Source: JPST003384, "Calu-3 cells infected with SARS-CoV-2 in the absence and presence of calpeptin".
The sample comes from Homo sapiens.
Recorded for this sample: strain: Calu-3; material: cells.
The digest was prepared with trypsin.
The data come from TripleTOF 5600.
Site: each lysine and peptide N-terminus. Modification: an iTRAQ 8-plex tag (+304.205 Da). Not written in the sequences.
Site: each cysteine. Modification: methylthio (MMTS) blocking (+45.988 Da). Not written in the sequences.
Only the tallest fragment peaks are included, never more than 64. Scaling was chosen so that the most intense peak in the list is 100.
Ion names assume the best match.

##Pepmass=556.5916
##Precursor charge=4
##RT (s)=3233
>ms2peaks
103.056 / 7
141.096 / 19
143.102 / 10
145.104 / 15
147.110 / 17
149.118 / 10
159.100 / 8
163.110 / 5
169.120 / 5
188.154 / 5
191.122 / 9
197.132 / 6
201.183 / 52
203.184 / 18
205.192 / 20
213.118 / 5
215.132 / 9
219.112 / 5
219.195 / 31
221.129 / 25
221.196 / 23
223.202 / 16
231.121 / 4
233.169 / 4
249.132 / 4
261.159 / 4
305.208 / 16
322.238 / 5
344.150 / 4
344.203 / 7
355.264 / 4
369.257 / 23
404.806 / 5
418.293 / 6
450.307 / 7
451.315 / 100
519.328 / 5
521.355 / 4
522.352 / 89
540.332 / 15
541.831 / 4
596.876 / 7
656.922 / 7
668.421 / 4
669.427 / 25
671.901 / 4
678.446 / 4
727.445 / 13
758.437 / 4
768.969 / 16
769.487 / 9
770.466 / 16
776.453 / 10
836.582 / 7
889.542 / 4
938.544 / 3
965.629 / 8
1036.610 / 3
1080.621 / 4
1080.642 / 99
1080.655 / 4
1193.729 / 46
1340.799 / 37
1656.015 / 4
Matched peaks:
451.315: y1
522.352: y2
669.427: y3
770.466: y4
369.257: b1²⁺
836.582: b2
965.629: b3
1080.655: b4
1193.729: b5
1340.799: b6
727.445: b7²⁺
768.969: b8-H2O²⁺
Possible identities:
#1 KVEDLFLTFAK - high, 99%
Mass error: -3.1 ppm
Explained intensity: 40%
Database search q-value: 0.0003
Species: Homo sapiens
Stretches of unproven order: none